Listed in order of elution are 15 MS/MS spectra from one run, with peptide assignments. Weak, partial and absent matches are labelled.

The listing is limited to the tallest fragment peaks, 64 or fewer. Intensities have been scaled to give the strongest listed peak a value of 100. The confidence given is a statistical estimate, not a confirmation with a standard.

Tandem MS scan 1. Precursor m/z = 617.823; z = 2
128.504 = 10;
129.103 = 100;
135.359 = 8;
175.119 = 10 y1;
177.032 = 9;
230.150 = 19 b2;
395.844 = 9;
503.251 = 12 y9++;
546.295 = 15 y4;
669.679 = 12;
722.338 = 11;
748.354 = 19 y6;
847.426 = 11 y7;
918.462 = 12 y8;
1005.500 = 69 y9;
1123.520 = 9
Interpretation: TKSAVSDKQDR
Certainty: 99%
Modifications: none; Molecular formula: C49H87N17O20; Calculated monoisotopic mass: 1233.6313 Da; Organism: Homo sapiens

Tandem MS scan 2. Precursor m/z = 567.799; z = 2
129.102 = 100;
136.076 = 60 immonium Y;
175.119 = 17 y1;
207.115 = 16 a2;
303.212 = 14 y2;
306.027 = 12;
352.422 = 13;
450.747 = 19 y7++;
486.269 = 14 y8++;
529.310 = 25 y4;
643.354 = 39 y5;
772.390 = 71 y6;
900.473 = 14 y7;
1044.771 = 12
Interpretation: YAKENPEKR
Certainty: 99%
Modifications: none; Molecular formula: C49H79N15O16; Calculated monoisotopic mass: 1133.5829 Da; Organism: Homo sapiens

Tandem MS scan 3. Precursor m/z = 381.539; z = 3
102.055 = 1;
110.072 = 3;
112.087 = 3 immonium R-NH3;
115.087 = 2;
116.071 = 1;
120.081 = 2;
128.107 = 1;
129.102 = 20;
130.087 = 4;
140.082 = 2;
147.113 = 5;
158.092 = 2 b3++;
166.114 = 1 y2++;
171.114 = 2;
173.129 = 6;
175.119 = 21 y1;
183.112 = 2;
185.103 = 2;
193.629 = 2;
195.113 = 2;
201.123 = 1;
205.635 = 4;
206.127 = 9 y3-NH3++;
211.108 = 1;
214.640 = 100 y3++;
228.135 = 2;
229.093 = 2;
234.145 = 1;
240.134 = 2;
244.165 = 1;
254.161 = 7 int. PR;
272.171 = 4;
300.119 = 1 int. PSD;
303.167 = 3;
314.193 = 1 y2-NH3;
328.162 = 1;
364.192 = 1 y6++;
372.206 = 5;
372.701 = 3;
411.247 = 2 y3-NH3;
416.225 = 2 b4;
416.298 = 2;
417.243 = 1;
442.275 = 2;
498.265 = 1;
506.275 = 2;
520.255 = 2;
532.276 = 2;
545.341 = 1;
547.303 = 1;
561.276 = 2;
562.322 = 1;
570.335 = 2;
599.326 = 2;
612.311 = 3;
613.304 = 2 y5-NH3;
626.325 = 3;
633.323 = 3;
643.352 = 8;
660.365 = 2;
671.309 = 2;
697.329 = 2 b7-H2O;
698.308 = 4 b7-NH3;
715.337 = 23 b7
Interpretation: RTGTPSDPRR
Certainty: 99%
Modifications: none; Molecular formula: C45H79N19O16; Calculated monoisotopic mass: 1141.5952 Da; Organism: Homo sapiens

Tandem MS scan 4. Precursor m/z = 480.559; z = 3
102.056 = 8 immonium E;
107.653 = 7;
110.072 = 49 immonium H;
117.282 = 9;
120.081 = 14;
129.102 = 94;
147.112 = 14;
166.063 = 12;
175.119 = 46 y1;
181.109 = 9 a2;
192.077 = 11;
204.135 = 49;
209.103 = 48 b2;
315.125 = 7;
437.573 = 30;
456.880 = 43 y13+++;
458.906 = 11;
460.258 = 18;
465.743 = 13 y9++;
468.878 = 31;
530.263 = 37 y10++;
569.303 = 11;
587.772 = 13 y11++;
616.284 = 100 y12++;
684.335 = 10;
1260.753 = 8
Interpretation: AHGDEEAAGEAARR
Certainty: 90%
Modifications: none; Molecular formula: C56H90N22O23; Calculated monoisotopic mass: 1438.6549 Da; Organism: Homo sapiens

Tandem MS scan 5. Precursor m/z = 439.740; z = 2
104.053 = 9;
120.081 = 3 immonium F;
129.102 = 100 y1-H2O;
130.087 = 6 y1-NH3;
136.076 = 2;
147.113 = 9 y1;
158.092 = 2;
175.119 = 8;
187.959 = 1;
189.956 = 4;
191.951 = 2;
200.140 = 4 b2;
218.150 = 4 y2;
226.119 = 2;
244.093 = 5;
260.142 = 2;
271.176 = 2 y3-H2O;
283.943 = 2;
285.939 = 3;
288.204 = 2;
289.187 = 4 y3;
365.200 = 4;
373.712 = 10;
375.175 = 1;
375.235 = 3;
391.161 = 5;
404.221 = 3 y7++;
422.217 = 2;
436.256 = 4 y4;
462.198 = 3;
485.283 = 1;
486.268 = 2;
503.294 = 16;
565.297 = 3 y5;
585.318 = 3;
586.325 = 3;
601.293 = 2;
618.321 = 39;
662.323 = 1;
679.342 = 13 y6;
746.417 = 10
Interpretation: AKNEFAAK
Certainty: 99%
Modifications: none; Molecular formula: C39H63N11O12; Calculated monoisotopic mass: 877.4658 Da; Organism: Homo sapiens

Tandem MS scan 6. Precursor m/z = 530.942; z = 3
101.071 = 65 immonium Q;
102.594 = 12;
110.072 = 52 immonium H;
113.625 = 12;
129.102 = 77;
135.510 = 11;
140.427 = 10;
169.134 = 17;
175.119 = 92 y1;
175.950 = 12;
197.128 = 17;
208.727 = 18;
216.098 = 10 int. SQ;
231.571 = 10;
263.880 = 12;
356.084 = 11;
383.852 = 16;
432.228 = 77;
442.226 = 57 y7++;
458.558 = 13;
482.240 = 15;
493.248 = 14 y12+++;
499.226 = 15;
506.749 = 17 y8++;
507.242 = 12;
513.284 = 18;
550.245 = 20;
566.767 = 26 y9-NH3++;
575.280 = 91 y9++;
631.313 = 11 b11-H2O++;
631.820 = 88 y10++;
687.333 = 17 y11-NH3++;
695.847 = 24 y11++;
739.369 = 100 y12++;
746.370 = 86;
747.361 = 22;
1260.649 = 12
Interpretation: LSQLHESRQEAHR
Certainty: 99%
Modifications: none; Molecular formula: C65H107N25O22; Calculated monoisotopic mass: 1589.8023 Da; Organism: Homo sapiens

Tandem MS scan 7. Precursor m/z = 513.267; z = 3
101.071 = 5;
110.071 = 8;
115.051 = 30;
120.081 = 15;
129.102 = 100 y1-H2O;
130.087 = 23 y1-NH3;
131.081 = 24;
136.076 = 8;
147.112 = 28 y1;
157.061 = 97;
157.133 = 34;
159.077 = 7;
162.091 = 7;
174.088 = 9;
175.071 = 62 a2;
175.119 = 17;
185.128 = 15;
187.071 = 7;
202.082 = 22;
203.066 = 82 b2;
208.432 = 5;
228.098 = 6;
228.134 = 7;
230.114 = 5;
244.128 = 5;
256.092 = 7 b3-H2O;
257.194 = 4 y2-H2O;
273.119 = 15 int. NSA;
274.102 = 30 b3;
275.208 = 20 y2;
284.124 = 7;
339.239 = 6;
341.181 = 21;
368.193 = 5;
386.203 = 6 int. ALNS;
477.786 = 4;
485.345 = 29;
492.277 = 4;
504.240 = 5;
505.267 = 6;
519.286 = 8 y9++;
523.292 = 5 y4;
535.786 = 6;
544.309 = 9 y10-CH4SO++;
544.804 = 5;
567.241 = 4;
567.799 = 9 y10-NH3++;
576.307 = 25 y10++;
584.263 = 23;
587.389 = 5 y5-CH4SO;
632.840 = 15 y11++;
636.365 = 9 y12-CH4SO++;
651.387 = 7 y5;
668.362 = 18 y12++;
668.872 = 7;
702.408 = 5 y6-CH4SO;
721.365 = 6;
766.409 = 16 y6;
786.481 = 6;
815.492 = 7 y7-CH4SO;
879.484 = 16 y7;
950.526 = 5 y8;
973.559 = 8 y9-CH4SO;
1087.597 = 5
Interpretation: SDALNSAIDKM[+15.9949]TKK
Certainty: 99%
Modifications: oxidation on M11; Molecular formula: C63H112N18O24S; Calculated monoisotopic mass: 1536.7818 Da; Organism: Homo sapiens

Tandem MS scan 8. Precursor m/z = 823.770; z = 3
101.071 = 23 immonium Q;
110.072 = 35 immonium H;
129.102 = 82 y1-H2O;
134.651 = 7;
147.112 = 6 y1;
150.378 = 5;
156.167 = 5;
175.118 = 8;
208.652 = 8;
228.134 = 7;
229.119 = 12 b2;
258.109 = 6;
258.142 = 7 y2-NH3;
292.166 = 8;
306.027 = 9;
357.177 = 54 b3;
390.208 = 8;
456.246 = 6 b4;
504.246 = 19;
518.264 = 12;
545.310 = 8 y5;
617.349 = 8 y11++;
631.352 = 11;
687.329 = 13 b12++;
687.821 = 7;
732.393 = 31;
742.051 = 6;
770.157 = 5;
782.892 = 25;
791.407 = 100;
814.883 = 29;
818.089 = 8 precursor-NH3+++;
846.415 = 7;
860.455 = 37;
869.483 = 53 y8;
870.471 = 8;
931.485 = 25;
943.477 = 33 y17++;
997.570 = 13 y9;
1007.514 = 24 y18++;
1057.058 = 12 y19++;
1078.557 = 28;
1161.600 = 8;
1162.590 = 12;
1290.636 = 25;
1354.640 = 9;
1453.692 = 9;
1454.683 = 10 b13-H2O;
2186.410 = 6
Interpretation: VEQVKFDATSMHVKPQVAAQQK
Certainty: 90%
Modifications: none; Molecular formula: C108H177N31O33S; Calculated monoisotopic mass: 2468.2846 Da; Organism: Homo sapiens

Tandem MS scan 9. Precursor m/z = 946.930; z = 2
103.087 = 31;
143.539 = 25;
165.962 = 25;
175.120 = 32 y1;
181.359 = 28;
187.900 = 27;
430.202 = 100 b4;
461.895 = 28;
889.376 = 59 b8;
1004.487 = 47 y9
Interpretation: ARSDGTWDVETPQGSMR
Certainty: 60%

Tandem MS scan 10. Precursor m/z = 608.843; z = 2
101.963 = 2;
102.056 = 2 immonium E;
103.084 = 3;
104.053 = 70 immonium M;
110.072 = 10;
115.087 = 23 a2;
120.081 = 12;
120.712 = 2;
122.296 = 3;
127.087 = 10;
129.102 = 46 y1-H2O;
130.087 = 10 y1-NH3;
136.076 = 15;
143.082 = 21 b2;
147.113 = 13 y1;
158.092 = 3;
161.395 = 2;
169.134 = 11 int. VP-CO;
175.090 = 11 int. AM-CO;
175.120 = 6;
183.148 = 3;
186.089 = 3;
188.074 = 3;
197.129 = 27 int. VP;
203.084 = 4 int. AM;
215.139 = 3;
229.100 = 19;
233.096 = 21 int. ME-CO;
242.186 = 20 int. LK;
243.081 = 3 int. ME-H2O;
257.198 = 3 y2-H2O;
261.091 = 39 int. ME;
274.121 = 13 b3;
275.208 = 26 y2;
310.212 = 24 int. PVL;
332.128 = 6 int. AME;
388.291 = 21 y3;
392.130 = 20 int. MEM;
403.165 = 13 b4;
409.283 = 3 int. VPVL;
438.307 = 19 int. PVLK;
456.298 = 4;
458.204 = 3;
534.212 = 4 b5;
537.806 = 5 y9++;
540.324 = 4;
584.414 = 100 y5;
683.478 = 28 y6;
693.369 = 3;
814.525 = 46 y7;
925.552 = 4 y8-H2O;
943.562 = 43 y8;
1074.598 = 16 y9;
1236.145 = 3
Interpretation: AAMEMVPVLKK
Certainty: 99%
Modifications: none; Molecular formula: C54H97N13O14S2; Calculated monoisotopic mass: 1215.6719 Da; Organism: Homo sapiens

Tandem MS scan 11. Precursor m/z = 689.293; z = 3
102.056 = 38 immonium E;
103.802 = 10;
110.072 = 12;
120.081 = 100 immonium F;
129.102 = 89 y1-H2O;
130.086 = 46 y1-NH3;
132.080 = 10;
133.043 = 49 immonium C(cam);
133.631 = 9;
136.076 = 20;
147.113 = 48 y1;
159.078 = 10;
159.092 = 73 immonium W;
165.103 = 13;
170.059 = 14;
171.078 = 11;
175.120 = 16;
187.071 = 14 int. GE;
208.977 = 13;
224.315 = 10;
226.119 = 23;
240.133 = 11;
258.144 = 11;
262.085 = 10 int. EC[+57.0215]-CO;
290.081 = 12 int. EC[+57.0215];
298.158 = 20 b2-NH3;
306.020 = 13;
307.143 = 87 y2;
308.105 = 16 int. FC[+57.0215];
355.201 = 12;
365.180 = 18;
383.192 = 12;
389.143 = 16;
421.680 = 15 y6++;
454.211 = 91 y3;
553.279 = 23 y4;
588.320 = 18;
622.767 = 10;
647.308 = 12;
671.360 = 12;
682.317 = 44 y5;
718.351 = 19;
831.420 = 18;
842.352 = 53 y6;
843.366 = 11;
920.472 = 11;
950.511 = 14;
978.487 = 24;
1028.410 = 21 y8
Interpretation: WKTSFEDGSGEC[+57.0215]EVFC[+57.0215]K
Certainty: 90%
Modifications: carbamidomethylation on C12 and carbamidomethylation on C16; Molecular formula: C89H128N22O31S2; Calculated monoisotopic mass: 2064.8557 Da; Organism: Homo sapiens

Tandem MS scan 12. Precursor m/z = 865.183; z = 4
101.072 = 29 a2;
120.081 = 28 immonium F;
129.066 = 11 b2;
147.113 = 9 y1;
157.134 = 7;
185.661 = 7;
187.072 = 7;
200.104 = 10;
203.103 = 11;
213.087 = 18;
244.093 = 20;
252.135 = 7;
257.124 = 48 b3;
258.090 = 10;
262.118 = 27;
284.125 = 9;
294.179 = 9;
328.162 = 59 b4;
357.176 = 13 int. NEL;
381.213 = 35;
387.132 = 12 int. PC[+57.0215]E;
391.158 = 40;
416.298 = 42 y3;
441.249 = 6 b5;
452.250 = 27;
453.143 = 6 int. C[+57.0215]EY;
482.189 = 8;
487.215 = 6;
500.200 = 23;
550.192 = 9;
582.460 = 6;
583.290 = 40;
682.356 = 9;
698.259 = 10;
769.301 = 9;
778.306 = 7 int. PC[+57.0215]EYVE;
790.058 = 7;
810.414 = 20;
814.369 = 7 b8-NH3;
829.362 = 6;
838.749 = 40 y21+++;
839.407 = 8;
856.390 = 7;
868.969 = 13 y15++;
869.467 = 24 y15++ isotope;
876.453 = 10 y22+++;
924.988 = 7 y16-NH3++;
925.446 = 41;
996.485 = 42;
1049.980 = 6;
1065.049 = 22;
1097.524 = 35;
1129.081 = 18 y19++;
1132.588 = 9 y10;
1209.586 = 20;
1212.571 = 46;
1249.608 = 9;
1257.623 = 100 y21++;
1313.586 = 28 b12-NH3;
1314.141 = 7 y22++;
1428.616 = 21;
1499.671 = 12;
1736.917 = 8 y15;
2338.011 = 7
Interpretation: GAQAIFNELPC[+57.0215]EYVEPHELKEVSQTGDLRK
Certainty: 90%
Modifications: carbamidomethylation on C11; Molecular formula: C151H237N41O50S; Calculated monoisotopic mass: 3456.6984 Da; Organism: Homo sapiens

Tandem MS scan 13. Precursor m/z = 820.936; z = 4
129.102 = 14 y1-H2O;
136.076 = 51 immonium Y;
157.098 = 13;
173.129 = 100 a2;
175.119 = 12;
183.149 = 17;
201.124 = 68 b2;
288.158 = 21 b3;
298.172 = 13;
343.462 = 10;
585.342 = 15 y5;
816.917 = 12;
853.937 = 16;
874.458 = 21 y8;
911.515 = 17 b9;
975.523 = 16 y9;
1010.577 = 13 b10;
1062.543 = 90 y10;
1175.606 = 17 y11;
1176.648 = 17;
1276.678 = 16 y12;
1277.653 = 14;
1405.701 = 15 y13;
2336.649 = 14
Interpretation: SLSPIIGKDVLTSTYGATAETLSTSTTTHVTK
Certainty: 90%
Modifications: none; Molecular formula: C142H238N36O52; Calculated monoisotopic mass: 3279.7086 Da; Organism: Homo sapiens

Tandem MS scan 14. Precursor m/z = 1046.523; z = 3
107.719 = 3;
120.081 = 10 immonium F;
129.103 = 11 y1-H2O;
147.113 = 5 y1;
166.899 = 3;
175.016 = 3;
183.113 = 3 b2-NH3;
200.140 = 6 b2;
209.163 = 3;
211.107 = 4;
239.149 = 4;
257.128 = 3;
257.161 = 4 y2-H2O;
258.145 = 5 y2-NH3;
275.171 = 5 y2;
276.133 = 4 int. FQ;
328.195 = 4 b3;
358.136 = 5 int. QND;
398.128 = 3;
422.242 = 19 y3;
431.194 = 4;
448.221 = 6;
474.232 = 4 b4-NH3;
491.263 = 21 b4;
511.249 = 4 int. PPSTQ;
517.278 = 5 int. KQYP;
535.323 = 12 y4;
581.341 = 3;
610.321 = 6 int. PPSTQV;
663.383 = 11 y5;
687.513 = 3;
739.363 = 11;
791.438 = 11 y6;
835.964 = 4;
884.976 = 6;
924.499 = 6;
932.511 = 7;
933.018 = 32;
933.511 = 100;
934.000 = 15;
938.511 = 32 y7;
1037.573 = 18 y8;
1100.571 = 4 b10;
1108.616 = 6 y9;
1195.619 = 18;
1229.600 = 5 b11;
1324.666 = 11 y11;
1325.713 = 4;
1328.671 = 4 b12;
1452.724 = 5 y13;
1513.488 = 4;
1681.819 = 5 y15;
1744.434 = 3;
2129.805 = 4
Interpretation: AKQYPPSTQVEVQNDGAESAVFQQLFQK
Certainty: 99%
Modifications: none; Molecular formula: C139H213N37O46; Calculated monoisotopic mass: 3136.5465 Da; Organism: Homo sapiens

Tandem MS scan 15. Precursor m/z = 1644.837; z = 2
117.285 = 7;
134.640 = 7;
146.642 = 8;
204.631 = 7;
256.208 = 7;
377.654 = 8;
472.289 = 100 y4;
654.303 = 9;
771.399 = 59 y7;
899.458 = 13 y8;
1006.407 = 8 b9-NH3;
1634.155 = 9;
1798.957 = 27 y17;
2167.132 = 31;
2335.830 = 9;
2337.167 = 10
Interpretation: LDQESYEASVPISAPAGSFLLTIQPSDPISR
Certainty: 60%

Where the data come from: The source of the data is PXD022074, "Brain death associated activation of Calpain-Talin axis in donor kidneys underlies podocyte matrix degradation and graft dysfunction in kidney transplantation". Biological source: Homo sapiens. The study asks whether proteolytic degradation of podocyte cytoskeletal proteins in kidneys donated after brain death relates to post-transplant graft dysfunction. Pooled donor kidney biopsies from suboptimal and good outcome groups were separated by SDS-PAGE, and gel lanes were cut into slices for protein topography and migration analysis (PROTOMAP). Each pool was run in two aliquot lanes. Recorded for this sample: run type: fraction series; material: kidney cortex biopsy, pooled; fraction: gel slice 08. The peptides result from digestion with trypsin. Acquisition instrument: Q Exactive HF.